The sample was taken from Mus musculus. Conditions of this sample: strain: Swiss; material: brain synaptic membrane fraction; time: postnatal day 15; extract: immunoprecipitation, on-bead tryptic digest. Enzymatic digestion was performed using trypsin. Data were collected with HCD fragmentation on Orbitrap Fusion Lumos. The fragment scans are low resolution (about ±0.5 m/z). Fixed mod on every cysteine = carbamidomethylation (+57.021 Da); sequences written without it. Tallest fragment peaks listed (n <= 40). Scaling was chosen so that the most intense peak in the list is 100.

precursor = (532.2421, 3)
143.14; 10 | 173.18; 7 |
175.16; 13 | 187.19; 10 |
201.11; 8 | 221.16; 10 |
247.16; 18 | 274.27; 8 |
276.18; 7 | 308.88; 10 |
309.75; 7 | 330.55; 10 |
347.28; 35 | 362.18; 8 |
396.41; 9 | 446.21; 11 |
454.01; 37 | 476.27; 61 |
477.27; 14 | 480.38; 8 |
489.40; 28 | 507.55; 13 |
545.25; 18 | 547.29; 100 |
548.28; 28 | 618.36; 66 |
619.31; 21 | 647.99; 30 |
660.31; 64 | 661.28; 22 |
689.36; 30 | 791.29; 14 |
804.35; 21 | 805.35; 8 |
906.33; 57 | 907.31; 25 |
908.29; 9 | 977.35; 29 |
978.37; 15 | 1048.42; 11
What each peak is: 175.16: y1, 276.18: y2, 347.28: y3, 476.27: y4, 547.29: y5, 274.27: y5++, 618.36: y6, 689.36: y7, 804.35: y8, 446.21: b4, 545.25: b5, 330.55: b6++, 791.29: b7, 396.41: b7++, 906.33: b8, 454.01: b8++, 977.35: b9, 489.40: b9++, 1048.42: b10, 480.38: b9-H2O++, 660.31: b6 or b13++, 477.27: y4 iso1, 548.28: y5 iso1, 619.31: y6 iso1, 805.35: y8 iso1, 907.31: b8 iso1, 978.37: b9 iso1
Proposed peptide: SRSDVDMDAAAEATR (confidence 99%)
PTMs: none
Precursor error: -0.5 ppm
Explained intensity: 82%
Bonds covered: 11 of 14
Protein: Rho guanine nucleotide exchange factor 11 (Arhgef11, Q68FM7)
Residues: 663-677
Taxon: Mus musculus
Precursor neutral mass: 1593.704 Da
Order not shown by the fragments: S1-D4